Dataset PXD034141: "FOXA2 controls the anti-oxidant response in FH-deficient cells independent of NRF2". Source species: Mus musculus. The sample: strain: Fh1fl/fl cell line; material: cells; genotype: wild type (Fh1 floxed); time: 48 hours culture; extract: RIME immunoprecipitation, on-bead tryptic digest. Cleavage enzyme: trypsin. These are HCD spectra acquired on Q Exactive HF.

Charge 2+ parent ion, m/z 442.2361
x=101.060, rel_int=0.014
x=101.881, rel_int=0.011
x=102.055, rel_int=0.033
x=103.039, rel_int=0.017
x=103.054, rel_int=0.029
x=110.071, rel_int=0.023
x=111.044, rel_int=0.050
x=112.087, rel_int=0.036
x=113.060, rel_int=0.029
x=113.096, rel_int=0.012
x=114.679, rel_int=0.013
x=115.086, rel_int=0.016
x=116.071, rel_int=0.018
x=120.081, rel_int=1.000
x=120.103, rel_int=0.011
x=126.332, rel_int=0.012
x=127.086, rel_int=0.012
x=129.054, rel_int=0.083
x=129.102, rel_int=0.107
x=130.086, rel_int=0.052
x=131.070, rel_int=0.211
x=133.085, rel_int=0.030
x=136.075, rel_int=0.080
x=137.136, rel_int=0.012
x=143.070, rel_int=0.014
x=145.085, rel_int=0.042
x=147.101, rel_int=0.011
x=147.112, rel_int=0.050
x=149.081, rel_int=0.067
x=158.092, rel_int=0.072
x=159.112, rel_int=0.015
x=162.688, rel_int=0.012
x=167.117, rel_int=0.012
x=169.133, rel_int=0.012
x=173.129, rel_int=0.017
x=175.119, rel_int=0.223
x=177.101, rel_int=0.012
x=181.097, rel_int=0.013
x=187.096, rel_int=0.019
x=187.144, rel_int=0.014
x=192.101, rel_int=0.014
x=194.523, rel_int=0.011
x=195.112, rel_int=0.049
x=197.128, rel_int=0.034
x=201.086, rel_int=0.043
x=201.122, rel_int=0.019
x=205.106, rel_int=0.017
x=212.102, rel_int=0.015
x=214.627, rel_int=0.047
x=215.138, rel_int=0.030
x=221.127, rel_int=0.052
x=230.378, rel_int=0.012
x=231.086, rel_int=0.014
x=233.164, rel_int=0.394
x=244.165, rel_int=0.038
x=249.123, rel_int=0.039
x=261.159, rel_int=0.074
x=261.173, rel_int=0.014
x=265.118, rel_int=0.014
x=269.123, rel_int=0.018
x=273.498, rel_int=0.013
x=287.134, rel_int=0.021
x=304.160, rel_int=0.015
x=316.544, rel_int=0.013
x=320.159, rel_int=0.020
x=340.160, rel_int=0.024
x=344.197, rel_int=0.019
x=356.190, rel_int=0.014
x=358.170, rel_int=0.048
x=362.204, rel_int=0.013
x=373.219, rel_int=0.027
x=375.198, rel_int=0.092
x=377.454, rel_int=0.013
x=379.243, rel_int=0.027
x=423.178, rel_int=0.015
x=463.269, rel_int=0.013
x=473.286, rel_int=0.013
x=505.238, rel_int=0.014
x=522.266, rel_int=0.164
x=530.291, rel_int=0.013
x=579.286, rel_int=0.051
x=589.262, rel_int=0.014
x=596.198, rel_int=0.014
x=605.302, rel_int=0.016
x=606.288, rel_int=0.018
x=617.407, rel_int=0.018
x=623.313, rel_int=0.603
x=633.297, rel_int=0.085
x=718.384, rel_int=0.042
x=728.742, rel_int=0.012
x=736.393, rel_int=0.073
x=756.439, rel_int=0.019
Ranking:
  FLTFAER | 99%
Molecular formula: C42H62N10O11; Theoretical neutral mass: 882.4600 Da; Intensity explained: 64%; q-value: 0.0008; Organism: Mus musculus; Order taken from the database: none
Peak labels:
- immonium F, 120.081
- y5+, 623.313
- a2+, 233.164
- y1+, 175.119
- y4+, 522.266
- y3+, 375.198
- b2+, 261.159
- y6+, 736.393
- y1-NH3+, 158.092
- int. TF-CO, 221.127
- y3-NH3+, 358.170
- int. AE, 201.086
- y6-H2O+, 718.384
- int. TF, 249.123
- immonium R-NH3, 112.087
- int. LT-H2O, 197.128
- immonium E, 102.055
- int. LT, 215.138
- y2-NH3+, 287.134
- int. TFA, 320.159
- b3-H2O+, 344.197
- y5-NH3+, 606.288
- y5-H2O+, 605.302
- y2+, 304.160
- y4-NH3+, 505.238
- int. LT-CO, 187.144
- b3+, 362.204